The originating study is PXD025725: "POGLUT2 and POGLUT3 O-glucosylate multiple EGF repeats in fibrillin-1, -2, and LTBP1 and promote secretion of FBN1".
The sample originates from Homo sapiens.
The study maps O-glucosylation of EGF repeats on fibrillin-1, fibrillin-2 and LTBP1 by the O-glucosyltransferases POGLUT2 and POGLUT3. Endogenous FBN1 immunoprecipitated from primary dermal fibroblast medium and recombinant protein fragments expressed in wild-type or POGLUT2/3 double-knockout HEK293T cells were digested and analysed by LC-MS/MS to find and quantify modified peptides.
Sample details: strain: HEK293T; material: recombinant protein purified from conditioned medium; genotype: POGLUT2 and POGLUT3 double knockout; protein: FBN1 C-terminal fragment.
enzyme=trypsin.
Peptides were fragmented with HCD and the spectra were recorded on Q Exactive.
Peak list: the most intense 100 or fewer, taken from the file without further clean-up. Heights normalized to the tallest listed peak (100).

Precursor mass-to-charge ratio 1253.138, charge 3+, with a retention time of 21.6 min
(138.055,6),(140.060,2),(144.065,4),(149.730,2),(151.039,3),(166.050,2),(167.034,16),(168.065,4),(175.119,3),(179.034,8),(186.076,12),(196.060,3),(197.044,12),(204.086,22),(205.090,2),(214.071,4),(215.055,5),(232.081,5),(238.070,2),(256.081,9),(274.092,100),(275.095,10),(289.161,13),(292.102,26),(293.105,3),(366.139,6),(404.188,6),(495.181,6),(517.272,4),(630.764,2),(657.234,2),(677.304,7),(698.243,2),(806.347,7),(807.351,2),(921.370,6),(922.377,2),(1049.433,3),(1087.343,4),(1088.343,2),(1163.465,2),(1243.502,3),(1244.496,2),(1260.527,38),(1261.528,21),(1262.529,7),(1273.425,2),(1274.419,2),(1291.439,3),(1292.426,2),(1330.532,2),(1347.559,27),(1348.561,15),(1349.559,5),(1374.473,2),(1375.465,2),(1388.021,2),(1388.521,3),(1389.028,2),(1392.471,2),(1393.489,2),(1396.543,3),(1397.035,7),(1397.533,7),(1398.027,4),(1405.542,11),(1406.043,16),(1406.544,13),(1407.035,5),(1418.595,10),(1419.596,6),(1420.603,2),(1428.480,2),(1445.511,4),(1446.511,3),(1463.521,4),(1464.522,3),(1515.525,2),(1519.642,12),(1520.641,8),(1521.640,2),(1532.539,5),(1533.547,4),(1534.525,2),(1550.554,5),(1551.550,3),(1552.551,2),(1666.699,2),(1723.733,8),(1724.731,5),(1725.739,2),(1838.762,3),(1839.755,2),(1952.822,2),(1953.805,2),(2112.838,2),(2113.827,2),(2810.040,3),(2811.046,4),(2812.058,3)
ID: GSYTC(+57.02)EC(+57.02)NDGFTASPNQDEC(+57.02)LDNR and O-linked sugar of composition HexNAc1Hex1NeuAc2 (+947.323 Da), position not fixed by the fragments (0.90)
Matched peaks:
mz,ion
138.055,oxonium HexNAc fragment
144.065,oxonium HexNAc fragment
168.065,oxonium HexNAc-2H2O
175.119,y1
186.076,oxonium HexNAc-H2O
204.086,oxonium HexNAc
205.090,oxonium HexNAc 13C
274.092,oxonium NeuAc-H2O
275.095,oxonium NeuAc-H2O 13C
289.161,y2
292.102,oxonium NeuAc
293.105,oxonium NeuAc 13C
366.139,oxonium HexHexNAc
404.188,y3
517.272,y4
630.764,y10++
657.234,oxonium HexHexNAcNeuAc
677.304,y5
698.243,b6
806.347,y6
807.351,y6 13C
921.370,y7
922.377,y7 13C
1049.433,y8
1087.343,b9
1088.343,b9 13C
1163.465,y9
1243.502,y10-NH3
1244.496,y10-NH3 13C
1260.527,y10
1261.528,y10 13C
1262.529,y10 13C2
1273.425,b11-H2O
1274.419,b11-NH3
1291.439,b11
1330.532,y11-NH3
1347.559,y11
1348.561,y11 13C
1349.559,y11 13C2
1374.473,b12-H2O
1375.465,b12-NH3
1392.471,b12
1405.542,Y0++
1406.043,Y0++ 13C
1406.544,Y0++ 13C2
1407.035,Y0++ 13C3
1418.595,y12
1419.596,y12 13C
1420.603,y12 13C2
1445.511,b13-H2O
1446.511,b13-H2O 13C
1463.521,b13
1464.522,b13 13C
1519.642,y13
1520.641,y13 13C
1521.640,y13 13C2
1532.539,b14-H2O
1533.547,b14-H2O 13C
1550.554,b14
1551.550,b14 13C
1552.551,b14 13C2
1666.699,y14
1723.733,y15
1724.731,y15 13C
1725.739,y15 13C2
1838.762,y16
1839.755,y16 13C
1952.822,y17
2112.838,y18
2113.827,y18 13C
2810.040,Y0
2811.046,Y0 13C
2812.058,Y0 13C2